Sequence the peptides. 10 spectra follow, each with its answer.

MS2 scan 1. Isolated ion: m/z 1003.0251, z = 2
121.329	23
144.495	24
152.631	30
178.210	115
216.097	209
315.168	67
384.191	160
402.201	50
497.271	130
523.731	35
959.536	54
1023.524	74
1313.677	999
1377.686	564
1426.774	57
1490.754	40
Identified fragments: 1023.524 (y9) | 1377.686 (y12 +PQE) | 1490.754 (y13 +I) | 216.097 (b2 +SQ) | 315.168 (b3 +V) | 402.201 (b4 +S) | 959.536 (y9-CH4SO) | 1313.677 (y12-CH4SO) | 1426.774 (y13-CH4SO) | 384.191 (b4-H2O) | 497.271 (b5-H2O)
Proposed peptide: SQVSIIPQEPVLFSGTM(ox)R [90%]

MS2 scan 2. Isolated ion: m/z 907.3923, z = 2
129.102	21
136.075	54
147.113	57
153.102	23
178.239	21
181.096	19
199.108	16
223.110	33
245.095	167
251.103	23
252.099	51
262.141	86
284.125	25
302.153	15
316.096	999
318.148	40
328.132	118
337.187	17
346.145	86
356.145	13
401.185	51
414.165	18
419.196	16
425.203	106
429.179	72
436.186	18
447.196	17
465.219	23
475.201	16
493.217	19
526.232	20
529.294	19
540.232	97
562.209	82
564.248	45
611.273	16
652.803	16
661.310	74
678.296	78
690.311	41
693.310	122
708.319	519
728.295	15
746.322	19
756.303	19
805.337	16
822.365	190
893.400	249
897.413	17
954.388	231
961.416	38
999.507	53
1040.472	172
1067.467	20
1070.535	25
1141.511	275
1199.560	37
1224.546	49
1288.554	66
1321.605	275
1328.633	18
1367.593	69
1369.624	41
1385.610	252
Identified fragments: 147.113 (y1 +K) | 262.141 (y2 +D) | 425.203 (y3 +Y) | 540.232 (y4 +D) | 611.273 (y5 +A) | 708.319 (y6 +P) | 822.365 (y7 +N) | 893.400 (y8 +A) | 447.196 (y8^2+) | 1040.472 (y9 +F) | 1141.511 (y10 +T) | 1288.554 (y11 +M(ox)) | 1385.610 (y12 +P) | 693.310 (y12^2+) | 316.096 (b3 +(pyro)-QGM(ox)) | 429.179 (b4 +L) | 526.232 (b5 +P) | 129.102 (y1-H2O) | 690.311 (y6-H2O) | 805.337 (y7-NH3) | 1321.605 (y12-CH4SO) | 1367.593 (y12-H2O) | 661.310 (y12-CH4SO^2+) | 252.099 (b3-CH4SO) | 756.303 (b7-H2O) | 401.185 (a4) | 245.095 (int PM(ox)) | 284.125 (int PAD) | 318.148 (int GM(ox)L) | 328.132 (int PM(ox)T-H2O) | 346.145 (int PM(ox)T) | 564.248 (int PM(ox)TFA) | 678.296 (int PM(ox)TFAN) | 136.075 (imm(Y))
Proposed peptide: (pyro)-QGM(ox)LPM(ox)TFANPADYDK [99%]

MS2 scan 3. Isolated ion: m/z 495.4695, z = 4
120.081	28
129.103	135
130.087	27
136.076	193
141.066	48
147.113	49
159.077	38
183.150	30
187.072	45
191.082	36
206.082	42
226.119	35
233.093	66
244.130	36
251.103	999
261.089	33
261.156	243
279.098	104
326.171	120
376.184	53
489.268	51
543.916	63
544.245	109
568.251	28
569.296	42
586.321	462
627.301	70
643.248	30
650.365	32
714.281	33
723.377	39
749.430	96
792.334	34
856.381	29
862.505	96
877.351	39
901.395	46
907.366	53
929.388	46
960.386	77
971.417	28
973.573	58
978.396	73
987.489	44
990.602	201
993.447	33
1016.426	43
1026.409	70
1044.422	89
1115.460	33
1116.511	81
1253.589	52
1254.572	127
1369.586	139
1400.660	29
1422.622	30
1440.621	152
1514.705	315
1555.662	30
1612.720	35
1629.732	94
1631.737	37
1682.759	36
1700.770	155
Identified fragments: 147.113 (y1 +K) | 261.156 (y2 +N) | 376.184 (y3 +D) | 489.268 (y4 +L) | 586.321 (y5 +P) | 723.377 (y6 +H) | 987.489 (y8 +YT) | 1253.589 (y10 +HE) | 627.301 (y10^2+) | 1400.660 (y11 +F) | 1514.705 (y13 +GG) | 1629.732 (y14 +D) | 543.916 (y14^3+) | 1700.770 (y15 +A) | 279.098 (b2 +DY) | 129.103 (y1-H2O) | 130.087 (y1-NH3) | 244.130 (y2-NH3) | 569.296 (y5-NH3) | 1682.759 (y15-H2O) | 261.089 (b2-H2O) | 251.103 (a2) | 159.077 (int AD-CO) | 187.072 (int AD) | 326.171 (int PLD) | 120.081 (imm(F)) | 136.076 (imm(Y)) | 544.245 (y14^3+ isotope)
Proposed peptide: DYADGGFHEYTHPLDNK [99%]

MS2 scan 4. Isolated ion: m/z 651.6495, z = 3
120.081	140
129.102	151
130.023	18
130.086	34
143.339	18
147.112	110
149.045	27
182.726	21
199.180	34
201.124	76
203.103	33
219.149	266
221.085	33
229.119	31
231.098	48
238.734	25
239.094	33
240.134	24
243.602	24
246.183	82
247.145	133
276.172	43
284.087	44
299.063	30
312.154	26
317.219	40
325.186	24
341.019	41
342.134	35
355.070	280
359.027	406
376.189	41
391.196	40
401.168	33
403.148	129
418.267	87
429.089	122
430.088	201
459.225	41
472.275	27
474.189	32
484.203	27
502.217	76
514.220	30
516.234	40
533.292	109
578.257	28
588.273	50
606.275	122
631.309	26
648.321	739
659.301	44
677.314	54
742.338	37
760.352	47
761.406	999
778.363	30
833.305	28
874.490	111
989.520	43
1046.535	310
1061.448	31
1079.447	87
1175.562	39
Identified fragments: 147.112 (y1 +K) | 246.183 (y2 +V) | 317.219 (y3 +A) | 418.267 (y4 +T) | 533.292 (y5 +D) | 648.321 (y6 +D) | 761.406 (y7 +L) | 874.490 (y8 +I) | 989.520 (y9 +D) | 1046.535 (y10 +G) | 1175.562 (y11 +E) | 247.145 (b2 +FV) | 376.189 (b3 +E) | 606.275 (b5 +TE) | 677.314 (b6 +A) | 778.363 (b7 +T) | 1079.447 (b10 +EGD) | 129.102 (y1-H2O) | 130.086 (y1-NH3) | 201.124 (y4-NH3^2+) | 459.225 (b4-H2O) | 588.273 (b5-H2O) | 659.301 (b6-H2O) | 760.352 (b7-H2O) | 1061.448 (b10-H2O) | 219.149 (a2) | 203.103 (int ET-CO) | 229.119 (int VE) | 231.098 (int ET) | 403.148 (int TEGD) | 120.081 (imm(F))
Proposed peptide: FVETEATEGDILDDTAVK [99%]

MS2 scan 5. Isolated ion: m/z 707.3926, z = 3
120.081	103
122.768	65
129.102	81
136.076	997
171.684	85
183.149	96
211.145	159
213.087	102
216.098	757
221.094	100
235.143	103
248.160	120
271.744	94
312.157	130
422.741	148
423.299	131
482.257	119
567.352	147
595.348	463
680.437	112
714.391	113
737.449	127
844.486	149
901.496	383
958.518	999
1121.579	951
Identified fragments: 248.160 (y2 +TK) | 422.741 (y8^2+) | 901.496 (y9 +G) | 958.518 (y10 +G) | 1121.579 (y11 +Y) | 216.098 (b2 +TN) | 737.449 (b7) | 129.102 (y1-H2O) | 183.149 (int PL-CO) | 211.145 (int PL) | 213.087 (int PD) | 423.299 (int VPLL) | 136.076 (imm(Y))
Proposed peptide: TNVPLLVYVYGGPDTALVTK [90%]

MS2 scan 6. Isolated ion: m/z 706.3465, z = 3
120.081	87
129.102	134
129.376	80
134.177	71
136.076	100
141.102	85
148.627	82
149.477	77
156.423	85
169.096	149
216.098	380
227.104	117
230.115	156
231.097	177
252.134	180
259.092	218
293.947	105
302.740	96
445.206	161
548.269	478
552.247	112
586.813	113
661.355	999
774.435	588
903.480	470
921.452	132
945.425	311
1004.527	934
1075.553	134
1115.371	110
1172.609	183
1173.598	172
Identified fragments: 548.269 (y5) | 661.355 (y6 +L) | 774.435 (y7 +I) | 903.480 (y8 +E) | 1004.527 (y9 +T) | 1075.553 (y10 +A) | 1172.609 (y11 +P) | 586.813 (y11^2+) | 216.098 (b2 +NT) | 445.206 (b4 +TQ) | 945.425 (b8) | 129.102 (y1-H2O) | 141.102 (int PA-CO) | 169.096 (int PA) | 227.104 (int EP) | 230.115 (int TQ) | 231.097 (int TE) | 259.092 (int EE)
Proposed peptide: NTTQIEEEPATEILNESAK [99%]

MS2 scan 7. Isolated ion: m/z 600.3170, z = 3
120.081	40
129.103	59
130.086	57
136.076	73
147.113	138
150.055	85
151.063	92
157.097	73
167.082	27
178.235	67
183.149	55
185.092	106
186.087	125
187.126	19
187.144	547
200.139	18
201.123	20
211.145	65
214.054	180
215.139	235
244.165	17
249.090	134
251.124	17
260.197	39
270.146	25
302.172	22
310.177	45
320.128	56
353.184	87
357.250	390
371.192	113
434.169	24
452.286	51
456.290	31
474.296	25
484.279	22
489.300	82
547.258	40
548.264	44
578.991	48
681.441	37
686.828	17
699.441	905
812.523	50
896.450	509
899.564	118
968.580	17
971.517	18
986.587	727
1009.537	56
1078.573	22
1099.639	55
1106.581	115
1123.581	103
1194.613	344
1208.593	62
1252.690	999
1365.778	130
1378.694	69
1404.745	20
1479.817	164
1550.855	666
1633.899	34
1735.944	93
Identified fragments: 147.113 (y1 +K) | 260.197 (y2 +L) | 357.250 (y3 +P) | 971.517 (y8) | 1252.690 (y11 +PAL) | 1365.778 (y12 +I) | 1479.817 (y13 +N) | 1550.855 (y14 +A) | 249.090 (b2 +TM(ox)) | 320.128 (b3 +A) | 434.169 (b4 +N) | 547.258 (b5 +I) | 129.103 (y1-H2O) | 130.086 (y1-NH3) | 1633.899 (y15-CH4SO) | 185.092 (b2-CH4SO) | 1378.694 (b13-CH4SO)
Proposed peptide: TM(ox)ANIPALVRDEDPLK [99%]

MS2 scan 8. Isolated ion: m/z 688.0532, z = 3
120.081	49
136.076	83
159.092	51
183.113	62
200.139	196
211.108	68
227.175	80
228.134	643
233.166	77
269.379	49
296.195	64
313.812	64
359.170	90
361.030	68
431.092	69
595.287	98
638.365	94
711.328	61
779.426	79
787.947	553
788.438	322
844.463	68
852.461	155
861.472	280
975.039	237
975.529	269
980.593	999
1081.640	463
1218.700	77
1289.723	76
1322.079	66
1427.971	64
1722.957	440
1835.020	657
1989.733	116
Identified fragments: 980.593 (y9) | 1081.640 (y10 +T) | 1218.700 (y11 +H) | 1289.723 (y12 +A) | 787.947 (y15^2+ +GEV) | 861.472 (y16^2+ +F) | 1835.020 (y17 +L) | 975.039 (y18^2+ +N) | 228.134 (b2 +IN) | 844.463 (b8) | 779.426 (y15-NH3^2+) | 852.461 (y16-H2O^2+) | 211.108 (b2-NH3) | 200.139 (a2) | 120.081 (imm(F))
Proposed peptide: INLFGEVAHTPALRPELGK [90%]

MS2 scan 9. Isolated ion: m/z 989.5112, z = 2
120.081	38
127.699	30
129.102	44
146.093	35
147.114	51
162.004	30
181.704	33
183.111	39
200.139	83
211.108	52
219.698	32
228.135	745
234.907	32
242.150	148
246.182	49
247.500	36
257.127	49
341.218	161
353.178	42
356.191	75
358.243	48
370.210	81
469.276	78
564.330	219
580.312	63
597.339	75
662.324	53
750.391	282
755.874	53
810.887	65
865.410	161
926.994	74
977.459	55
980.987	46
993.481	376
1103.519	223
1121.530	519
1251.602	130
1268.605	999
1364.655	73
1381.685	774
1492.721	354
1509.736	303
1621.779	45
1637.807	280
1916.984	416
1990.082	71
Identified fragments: 147.114 (y1 +K) | 564.330 (y4 +RFN) | 750.391 (y6 +AD) | 865.410 (y7 +D) | 993.481 (y8 +Q) | 1121.530 (y9 +Q) | 1268.605 (y10 +F) | 1381.685 (y11 +L) | 1509.736 (y12 +Q) | 1637.807 (y13 +Q) | 228.135 (b2 +IN) | 341.218 (b3 +I) | 469.276 (b4 +Q) | 597.339 (b5 +Q) | 129.102 (y1-H2O) | 662.324 (y5-NH3) | 1103.519 (y9-H2O) | 1364.655 (y11-NH3) | 1492.721 (y12-NH3) | 810.887 (y13-NH3^2+) | 211.108 (b2-NH3) | 580.312 (b5-NH3) | 200.139 (a2) | 980.987 (prec-NH3^2+) | 242.150 (int IQ) | 257.127 (int QQ) | 356.191 (int NIQ) | 370.210 (int IQQ) | 120.081 (imm(F))
Proposed peptide: INIQQLFQQDADRFNK [99%]

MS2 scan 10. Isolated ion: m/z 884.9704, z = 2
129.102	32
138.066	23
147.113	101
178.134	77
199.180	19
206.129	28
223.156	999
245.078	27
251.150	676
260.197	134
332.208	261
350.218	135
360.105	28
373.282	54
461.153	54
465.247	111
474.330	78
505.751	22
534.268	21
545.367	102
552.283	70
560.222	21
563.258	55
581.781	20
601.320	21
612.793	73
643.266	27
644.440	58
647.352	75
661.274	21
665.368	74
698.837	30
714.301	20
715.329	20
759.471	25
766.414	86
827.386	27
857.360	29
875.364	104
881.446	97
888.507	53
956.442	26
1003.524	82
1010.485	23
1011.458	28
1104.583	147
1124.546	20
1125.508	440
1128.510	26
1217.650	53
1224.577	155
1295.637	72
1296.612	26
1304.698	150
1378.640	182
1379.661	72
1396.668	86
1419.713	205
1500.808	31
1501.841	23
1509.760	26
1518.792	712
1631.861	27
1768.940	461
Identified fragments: 147.113 (y1 +K) | 260.197 (y2 +I) | 373.282 (y3 +I) | 474.330 (y4 +T) | 545.367 (y5 +A) | 644.440 (y6 +V) | 759.471 (y7 +D) | 888.507 (y8 +E) | 1003.524 (y9 +D) | 1104.583 (y10 +T) | 1217.650 (y11 +L) | 1304.698 (y12 +S) | 1419.713 (y13 +D) | 1518.792 (y14 +V) | 1631.861 (y15 +I) | 251.150 (b2 +HI) | 350.218 (b3 +V) | 465.247 (b4 +D) | 552.283 (b5 +S) | 665.368 (b6 +L) | 766.414 (b7 +T) | 881.446 (b8 +D) | 1010.485 (b9 +E) | 505.751 (b9^2+) | 1125.508 (b10 +D) | 563.258 (b10^2+) | 1224.577 (b11 +V) | 612.793 (b11^2+) | 1396.668 (b13 +AT) | 698.837 (b13^2+) | 1509.760 (b14 +I) | 129.102 (y1-H2O) | 1500.808 (y14-H2O) | 332.208 (b3-H2O) | 534.268 (b5-H2O) | 647.352 (b6-H2O) | 1378.640 (b13-H2O) | 223.156 (a2) | 1768.940 (prec) | 245.078 (int DE) | 360.105 (int DED) | 461.153 (int TDED)
Proposed peptide: HIVDSLTDEDVATIIK [99%]

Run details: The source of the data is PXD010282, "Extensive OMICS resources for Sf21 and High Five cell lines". Species listed for the study: Spodoptera frugiperda and Trichoplusia ni. The peptides come from proteins digested with trypsin. Charge deconvolution was applied to those fragments whose charge was readable.